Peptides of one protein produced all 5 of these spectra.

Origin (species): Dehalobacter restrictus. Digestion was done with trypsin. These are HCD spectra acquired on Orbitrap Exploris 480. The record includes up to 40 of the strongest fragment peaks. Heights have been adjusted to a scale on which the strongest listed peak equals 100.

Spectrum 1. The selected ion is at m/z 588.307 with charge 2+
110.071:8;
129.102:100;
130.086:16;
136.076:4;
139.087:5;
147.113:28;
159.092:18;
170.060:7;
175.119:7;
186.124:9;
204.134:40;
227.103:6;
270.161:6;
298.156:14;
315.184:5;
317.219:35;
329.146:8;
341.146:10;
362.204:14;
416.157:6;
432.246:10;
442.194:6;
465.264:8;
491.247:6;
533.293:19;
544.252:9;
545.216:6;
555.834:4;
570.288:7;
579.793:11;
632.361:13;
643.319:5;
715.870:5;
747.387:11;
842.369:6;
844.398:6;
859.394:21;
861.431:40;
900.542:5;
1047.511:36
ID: KWNDVTDLGK (confidence 0.99)
Matched peaks:
129.102 y1-H2O
130.086 y1-NH3
147.113 y1
159.092 imm W
186.124 y2-H2O
204.134 y2
298.156 b2-NH3
315.184 b2
317.219 y3
329.146 internal NDV
416.157 internal WND
432.246 y4
533.293 y5
544.252 b4
579.793 prec-NH3++
632.361 y6
643.319 b5
747.387 y7
842.369 b7-NH3
844.398 y8-NH3
859.394 b7
861.431 y8
1047.511 y9

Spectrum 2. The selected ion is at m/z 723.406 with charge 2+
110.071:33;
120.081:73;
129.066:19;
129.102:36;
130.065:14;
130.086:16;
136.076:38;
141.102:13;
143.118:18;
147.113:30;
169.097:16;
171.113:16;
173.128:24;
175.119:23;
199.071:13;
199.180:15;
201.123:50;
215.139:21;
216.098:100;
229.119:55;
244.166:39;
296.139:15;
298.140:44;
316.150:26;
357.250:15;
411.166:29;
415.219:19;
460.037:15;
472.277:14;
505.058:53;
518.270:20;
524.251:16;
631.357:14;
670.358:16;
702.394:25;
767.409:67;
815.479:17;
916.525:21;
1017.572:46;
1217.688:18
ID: VESITTLAINWAK (confidence 0.99)
Matched peaks:
129.102 y1-H2O
130.086 y1-NH3
147.113 y1
201.123 a2
229.119 b2
298.140 b3-H2O
316.150 b3
518.270 y4
631.357 y5
702.394 y6
815.479 y7
916.525 y8
1017.572 y9
1217.688 y11

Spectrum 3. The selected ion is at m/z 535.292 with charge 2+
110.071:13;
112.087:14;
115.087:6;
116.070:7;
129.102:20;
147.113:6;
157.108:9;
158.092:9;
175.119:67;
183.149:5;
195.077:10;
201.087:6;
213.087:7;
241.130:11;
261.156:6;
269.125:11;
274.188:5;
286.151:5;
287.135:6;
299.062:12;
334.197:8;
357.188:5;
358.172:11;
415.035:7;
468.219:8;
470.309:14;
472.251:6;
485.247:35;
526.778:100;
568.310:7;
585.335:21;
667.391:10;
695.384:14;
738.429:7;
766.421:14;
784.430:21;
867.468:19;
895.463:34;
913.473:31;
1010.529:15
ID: REAQPIAER (confidence 0.99)
Matched peaks:
112.087 imm R-NH3
157.108 y1-H2O
158.092 y1-NH3
175.119 y1
201.087 internal EA
269.125 b2-NH3
286.151 b2
287.135 y2-NH3
357.188 b3
358.172 y3-NH3
468.219 b4-NH3
485.247 b4
526.778 prec-NH3++
568.310 y5-NH3
585.335 y5
667.391 a6
695.384 b6
738.429 a7
766.421 b7
784.430 y7
867.468 a8
895.463 b8
913.473 y8

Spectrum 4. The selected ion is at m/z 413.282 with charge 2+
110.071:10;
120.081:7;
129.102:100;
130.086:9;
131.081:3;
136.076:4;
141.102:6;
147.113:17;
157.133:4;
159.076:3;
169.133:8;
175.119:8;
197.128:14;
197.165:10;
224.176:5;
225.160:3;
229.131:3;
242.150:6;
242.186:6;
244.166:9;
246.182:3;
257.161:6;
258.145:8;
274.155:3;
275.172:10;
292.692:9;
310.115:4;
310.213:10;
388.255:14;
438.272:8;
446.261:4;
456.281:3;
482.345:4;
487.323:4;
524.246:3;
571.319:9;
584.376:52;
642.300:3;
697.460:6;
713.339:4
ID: KLPVIQK (confidence 0.99)
Matched peaks:
129.102 y1-H2O
130.086 y1-NH3
147.113 y1
224.176 b2-H2O
225.160 b2-NH3
242.186 b2
244.166 y4++
257.161 y2-H2O
258.145 y2-NH3
275.172 y2
292.692 y5++
310.213 internal LPV
388.255 y3
438.272 internal PVIQ
487.323 y4
584.376 y5
697.460 y6

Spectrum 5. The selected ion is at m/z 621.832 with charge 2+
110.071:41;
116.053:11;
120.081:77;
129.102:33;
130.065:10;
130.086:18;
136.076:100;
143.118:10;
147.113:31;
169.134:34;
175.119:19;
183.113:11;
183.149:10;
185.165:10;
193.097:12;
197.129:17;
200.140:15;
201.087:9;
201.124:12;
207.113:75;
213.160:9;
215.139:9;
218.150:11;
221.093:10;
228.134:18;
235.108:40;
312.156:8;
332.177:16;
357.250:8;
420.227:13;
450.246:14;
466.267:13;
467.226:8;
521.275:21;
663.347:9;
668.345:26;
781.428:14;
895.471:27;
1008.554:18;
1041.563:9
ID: SFLNLFTC[Carbamidomethyl]LK (confidence 0.99)
Matched peaks:
120.081 imm F
129.102 y1-H2O
130.086 y1-NH3
147.113 y1
200.140 internal LN-CO
207.113 a2
228.134 internal LN
235.108 b2
420.227 y3
521.275 y4
668.345 y5
781.428 y6
895.471 y7
1008.554 y8

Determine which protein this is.
Cobaltochelatase subunit CobN (cobN, A0A857DGR8).

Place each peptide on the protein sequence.
SFLNLFTCLK (75-84), REAQPIAER (340-348), VESITTLAINWAK (349-361), KLPVIQK (637-643), KWNDVTDLGK (1046-1055).

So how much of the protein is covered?
Covered: 49 of 1262 residues = 4%.